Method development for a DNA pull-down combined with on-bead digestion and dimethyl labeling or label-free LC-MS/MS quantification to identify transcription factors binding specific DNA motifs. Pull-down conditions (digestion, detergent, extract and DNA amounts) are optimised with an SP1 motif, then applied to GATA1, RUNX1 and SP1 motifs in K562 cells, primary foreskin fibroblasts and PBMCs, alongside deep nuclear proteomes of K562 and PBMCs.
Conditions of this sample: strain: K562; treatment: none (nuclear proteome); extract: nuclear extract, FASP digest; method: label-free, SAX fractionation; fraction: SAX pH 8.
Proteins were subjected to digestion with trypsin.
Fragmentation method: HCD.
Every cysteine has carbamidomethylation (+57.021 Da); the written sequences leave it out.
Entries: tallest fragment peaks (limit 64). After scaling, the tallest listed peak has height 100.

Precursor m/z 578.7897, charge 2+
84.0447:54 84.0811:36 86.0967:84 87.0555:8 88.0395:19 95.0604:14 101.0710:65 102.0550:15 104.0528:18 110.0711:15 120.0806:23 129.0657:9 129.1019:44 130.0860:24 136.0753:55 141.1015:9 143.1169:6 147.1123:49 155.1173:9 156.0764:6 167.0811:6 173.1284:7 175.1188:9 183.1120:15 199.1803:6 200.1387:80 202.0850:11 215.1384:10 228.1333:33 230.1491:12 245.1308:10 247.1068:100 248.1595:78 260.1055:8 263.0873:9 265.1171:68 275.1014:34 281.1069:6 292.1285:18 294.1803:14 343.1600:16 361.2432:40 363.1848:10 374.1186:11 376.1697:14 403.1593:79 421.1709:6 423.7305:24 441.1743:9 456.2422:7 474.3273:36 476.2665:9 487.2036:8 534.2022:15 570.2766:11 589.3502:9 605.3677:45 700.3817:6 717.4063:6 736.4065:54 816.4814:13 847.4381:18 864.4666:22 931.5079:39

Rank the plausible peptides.
EYQMMLLTK (prob. 0.99)

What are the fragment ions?
84.0447 -> immonium E-H2O; 84.0811 -> immonium K-NH3; 86.0967 -> immonium L/I; 101.0710 -> immonium Q; 102.0550 -> a1; 104.0528 -> immonium M; 129.1019 -> y1-H2O; 130.0860 -> y1-NH3; 136.0753 -> immonium Y; 147.1123 -> y1; 215.1384 -> internal LT; 230.1491 -> y2-H2O; 245.1308 -> internal ML; 248.1595 -> y2; 260.1055 -> internal QM; 263.0873 -> internal MM; 265.1171 -> a2; 275.1014 -> b2-H2O; 292.1285 -> internal YQ; 294.1803 -> y5-H2O^2+; 361.2432 -> y3; 376.1697 -> internal MML; 403.1593 -> b3-H2O; 421.1709 -> b3; 423.7305 -> y7-H2O^2+; 474.3273 -> y4; 534.2022 -> b4-H2O; 570.2766 -> precursor-NH3^2+; 605.3677 -> y5; 736.4065 -> y6; 847.4381 -> y7-NH3; 864.4666 -> y7

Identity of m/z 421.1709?
It is b3 at m/z 421.1709: the first 3 residues (EYQ), charge 1+.

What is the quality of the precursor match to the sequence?
Against the calculated m/z of 578.7907, the error is -1.7 ppm.

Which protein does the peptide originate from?
Arginine/serine-rich protein PNISR (PNISR, Q8TF01), residues 331 to 339.